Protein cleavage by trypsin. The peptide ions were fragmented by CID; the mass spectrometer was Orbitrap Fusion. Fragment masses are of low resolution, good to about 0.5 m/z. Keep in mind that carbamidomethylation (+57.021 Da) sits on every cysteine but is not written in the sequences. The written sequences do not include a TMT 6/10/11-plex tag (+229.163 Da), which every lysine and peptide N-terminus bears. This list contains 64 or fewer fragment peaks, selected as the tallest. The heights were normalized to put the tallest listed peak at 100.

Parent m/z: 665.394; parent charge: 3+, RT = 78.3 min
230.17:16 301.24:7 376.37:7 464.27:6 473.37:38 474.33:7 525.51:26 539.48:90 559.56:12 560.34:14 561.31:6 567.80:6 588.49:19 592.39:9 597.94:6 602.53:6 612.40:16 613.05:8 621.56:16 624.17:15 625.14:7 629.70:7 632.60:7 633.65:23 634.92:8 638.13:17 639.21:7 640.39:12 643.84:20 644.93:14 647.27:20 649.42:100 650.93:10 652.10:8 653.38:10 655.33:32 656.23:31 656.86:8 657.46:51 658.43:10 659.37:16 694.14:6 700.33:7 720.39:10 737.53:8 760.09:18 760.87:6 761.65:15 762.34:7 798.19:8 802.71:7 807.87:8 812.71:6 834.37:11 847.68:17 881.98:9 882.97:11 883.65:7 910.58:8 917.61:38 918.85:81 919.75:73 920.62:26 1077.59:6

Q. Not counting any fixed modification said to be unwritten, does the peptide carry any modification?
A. No, there is none to report.

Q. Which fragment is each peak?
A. 376.37 (y1), 473.37 (y2), 560.34 (y3), 657.46 (y4), 917.61 (y6), 638.13 (y7 2+), 847.68 (y10 2+), 301.24 (b1), 464.27 (b2), 592.39 (b3), 720.39 (b4), 1077.59 (b5), 539.48 (b5 2+), 761.65 (b9 2+), 640.39 (y4-NH3), 474.33 (y2 13C), 561.31 (y3 13C), 658.43 (y4 13C)

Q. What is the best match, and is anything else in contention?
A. AYQQKPYPSPK
Estimated confidence: almost certain
Also possible: -

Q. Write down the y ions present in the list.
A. y1, y2, y3, y4, y6, y7 and y10.

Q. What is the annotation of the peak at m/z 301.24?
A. The peak at m/z 301.24 belongs to b1, i.e. the first residue (A), charge 1+.

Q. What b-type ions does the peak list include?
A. b1, b2, b3, b4, b5 and b9.

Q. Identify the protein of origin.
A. Homeobox protein cut-like 1 (CUX1, P39880), residues 1262 to 1272.